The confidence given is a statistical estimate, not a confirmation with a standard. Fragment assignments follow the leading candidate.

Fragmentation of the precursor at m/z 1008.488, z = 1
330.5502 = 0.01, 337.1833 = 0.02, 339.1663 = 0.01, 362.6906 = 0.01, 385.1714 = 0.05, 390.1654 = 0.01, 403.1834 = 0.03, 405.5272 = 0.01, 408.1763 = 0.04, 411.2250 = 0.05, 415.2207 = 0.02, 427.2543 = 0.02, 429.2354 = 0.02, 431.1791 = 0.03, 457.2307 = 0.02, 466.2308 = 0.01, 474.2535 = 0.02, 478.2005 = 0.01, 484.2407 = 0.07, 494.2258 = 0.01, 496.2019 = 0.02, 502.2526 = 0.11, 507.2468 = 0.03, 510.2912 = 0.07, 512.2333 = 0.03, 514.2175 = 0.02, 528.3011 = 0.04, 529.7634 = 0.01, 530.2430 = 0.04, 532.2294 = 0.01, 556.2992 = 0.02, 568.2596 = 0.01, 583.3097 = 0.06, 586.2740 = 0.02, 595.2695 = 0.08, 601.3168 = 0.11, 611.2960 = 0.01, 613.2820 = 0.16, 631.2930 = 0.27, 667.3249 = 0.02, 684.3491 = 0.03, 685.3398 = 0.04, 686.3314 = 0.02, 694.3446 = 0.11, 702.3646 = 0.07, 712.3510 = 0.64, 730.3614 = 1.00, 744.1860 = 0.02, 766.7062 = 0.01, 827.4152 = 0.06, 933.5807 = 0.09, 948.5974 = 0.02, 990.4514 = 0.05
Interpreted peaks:
y(3) 408.1763
y(4) 507.2468
b(4) 403.1834
b(5) 502.2526
b(6) 601.3168
b(7) 730.3614
b(8) 827.4152
y(3)-18 390.1654
b(4)-18 385.1714
b(5)-18 484.2407
b(6)-18 583.3097
b(7)-18 712.3510
a(5) 474.2535
a(7) 702.3646
int. DTVV 415.2207
int. TVVE 429.2354
Peptide call: VSDTVVEPY
Confidence in the match: confident
Not ruled out: none close
PTMs: none
Molecular formula: C45H69N9O17
Monoisotopic mass: 1007.4811 Da
Matched intensity: 61%
Cleavages seen: 5 of 8
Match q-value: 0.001
Neutral mass: 1007.481 Da
Order not fixed by the main ion series: V1-T4

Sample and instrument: Organism(s): Homo sapiens. Experimental condition: material: peripheral blood mononuclear cells; clinical group: acute myeloid leukemia; extract: HLA-bound peptides (immunoprecipitation). Digestion enzyme: none used. Fragmentation used: CID.